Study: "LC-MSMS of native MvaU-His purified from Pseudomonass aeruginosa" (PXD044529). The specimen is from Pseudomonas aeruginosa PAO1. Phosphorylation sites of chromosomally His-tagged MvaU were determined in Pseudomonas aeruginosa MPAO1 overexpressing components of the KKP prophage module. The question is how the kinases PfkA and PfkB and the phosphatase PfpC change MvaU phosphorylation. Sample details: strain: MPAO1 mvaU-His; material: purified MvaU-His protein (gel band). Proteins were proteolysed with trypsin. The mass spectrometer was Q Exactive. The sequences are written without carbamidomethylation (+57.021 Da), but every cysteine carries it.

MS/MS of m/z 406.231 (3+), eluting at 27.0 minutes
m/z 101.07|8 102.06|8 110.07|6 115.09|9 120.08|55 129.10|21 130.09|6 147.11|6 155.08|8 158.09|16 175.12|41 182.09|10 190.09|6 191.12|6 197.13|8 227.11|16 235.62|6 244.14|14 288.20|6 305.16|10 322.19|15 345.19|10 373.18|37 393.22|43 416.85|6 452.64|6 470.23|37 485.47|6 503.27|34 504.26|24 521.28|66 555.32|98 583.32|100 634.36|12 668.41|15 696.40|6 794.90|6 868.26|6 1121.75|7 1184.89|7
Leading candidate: SREPLIQAFR [99%]
Mods: none
Molecular formula: C54H89N17O15
Share of listed intensity explained: 83%
Cleavages seen: 8 of 9
Species: Pseudomonas aeruginosa
Stretches of unproven order: S1-R2
Peaks accounted for:
583.32: b5
555.32: a5
521.28: y4
120.08: immonium F
393.22: y3
175.12: y1
373.18: b3
470.23: b4
503.27: y4-H2O
504.26: y4-NH3
227.11: b2-NH3
158.09: y1-NH3
322.19: y2
668.41: a6
244.14: b2
634.36: y5
305.16: y2-NH3
345.19: a3
102.06: immonium E
101.07: immonium Q
696.40: b6
235.62: b4 2+